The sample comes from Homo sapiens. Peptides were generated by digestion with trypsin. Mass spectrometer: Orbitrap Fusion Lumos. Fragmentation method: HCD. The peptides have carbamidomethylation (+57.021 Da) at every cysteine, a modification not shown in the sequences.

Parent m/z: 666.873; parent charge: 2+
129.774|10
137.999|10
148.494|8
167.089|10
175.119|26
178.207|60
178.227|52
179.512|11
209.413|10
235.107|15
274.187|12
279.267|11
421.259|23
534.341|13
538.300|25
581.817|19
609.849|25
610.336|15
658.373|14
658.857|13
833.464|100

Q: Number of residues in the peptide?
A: A total of 11 residues.

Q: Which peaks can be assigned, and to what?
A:
y_1	175.119
y_2	274.187
y_3	421.259
y_4	534.341
y_7	833.464
y_8++	538.300
y_9++	581.817
y_10++	610.336

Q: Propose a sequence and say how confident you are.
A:
  IGSK(+114.04)GNQIFVR, near certain

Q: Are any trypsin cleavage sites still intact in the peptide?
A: There are none.

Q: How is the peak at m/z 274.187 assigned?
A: The peak at m/z 274.187 is the ion y_2, which here means the last 2 residues (VR), charge 1+.

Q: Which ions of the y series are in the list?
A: y1, y2, y3, y4, y7, y8, y9 and y10.

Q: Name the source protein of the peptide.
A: Myelin expression factor 2 (MYEF2, Q9P2K5), residues 518 to 528.